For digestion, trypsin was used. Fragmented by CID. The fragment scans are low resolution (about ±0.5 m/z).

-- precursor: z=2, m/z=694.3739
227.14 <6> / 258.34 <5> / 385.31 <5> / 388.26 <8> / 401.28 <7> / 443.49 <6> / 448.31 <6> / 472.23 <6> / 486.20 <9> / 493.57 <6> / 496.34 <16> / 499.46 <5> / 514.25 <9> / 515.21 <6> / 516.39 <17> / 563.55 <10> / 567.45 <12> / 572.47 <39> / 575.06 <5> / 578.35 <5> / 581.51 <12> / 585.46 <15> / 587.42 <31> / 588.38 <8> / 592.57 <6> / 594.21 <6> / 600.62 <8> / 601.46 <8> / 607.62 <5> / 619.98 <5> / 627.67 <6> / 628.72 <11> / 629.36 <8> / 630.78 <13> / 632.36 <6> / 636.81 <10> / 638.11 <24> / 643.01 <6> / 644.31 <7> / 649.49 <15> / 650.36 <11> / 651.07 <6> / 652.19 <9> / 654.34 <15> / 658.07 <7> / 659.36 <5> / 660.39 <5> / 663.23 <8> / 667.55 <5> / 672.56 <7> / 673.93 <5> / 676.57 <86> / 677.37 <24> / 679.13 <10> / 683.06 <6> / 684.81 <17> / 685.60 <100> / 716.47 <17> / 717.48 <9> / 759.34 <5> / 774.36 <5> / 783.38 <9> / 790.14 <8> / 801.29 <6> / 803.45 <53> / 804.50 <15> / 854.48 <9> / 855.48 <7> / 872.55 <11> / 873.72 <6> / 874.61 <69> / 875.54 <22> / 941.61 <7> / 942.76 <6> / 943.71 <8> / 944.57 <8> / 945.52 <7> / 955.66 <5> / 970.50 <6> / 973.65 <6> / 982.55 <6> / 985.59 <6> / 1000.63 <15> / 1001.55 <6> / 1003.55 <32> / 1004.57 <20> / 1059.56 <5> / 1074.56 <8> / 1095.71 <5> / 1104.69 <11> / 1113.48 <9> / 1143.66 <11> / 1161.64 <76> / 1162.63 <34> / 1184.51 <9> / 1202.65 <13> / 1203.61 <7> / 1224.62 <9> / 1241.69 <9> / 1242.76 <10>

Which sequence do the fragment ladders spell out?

The precursor has m/z 694.3739 and charge 2+, which gives a neutral mass of 1386.733 Da.

From the C-terminus, the y series, with water plus one proton (19.018) as its origin:
y ion 388.26: +369.24 = a gap that this step does not resolve
y ion 516.39: +128.13 = K/Q
y ion 587.42: +71.03 = A
y ion 716.47: +129.05 = E
y ion 803.45: +86.98 = S
y ion 874.61: +71.16 = A
y ion 1003.55: +128.94 = E
y ion 1104.69: +101.14 = T
y ion 1161.64: +56.95 = G
Spacing between the final y ion and MH+: 226.10 = a gap that fits E + P, or L/I + L/I (order open)

Series: b; read from: N-terminus; start: a proton (1.007):
b2 227.14: +226.13 = a gap that fits E + P, or L/I + L/I (order open)
b4 385.31: +158.17 = a gap that fits A + S, or G + T (order open)
b5 514.25: +128.94 = E
b6 585.46: +71.21 = A
b7 672.56: +87.10 = S
b9 872.55: +199.99 = a gap that fits A + E, or C + P, or L/I + S, or T + V (order open)
b10 1000.63: +128.08 = K/Q
b12 1241.69: +241.06 = a gap that fits K/Q + L/I (order open)
Subtract the last b ion from the whole peptide (MH+, less water): 128.04 = K/Q

Sequence with mass gaps: [226.13 Da]GTEASEA(K/Q)[241.06 Da](K/Q).

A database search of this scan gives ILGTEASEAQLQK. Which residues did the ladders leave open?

226.13: IL, 226.168 by calculation
241.06: LQ, 241.143 by calculation
Whole peptide: calculated 1386.735 Da, measured 1386.733.

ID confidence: 99%
Peak assignments:
388.26,y3
516.39,y4
587.42,y5
716.47,y6
803.45,y7
874.61,y8
1003.55,y9
1104.69,y10
1161.64,y11
581.51,y11^2+
638.11,y12^2+
227.14,b2
385.31,b4
514.25,b5
585.46,b6
672.56,b7
872.55,b9
1000.63,b10
1241.69,b12
985.59,y9-H2O
1143.66,y11-H2O
572.47,y11-H2O^2+
496.34,b5-H2O
567.45,b6-H2O
654.34,b7-H2O
783.38,b8-H2O
854.48,b9-H2O
982.55,b10-H2O
1095.71,b11-H2O
1224.62,b12-NH3
685.60,parent-H2O^2+
588.38,y5 13C
717.48,y6 13C
804.50,y7 13C
873.72,b9 13C
875.54,y8 13C
1001.55,b10 13C
1004.57,y9 13C
1162.63,y11 13C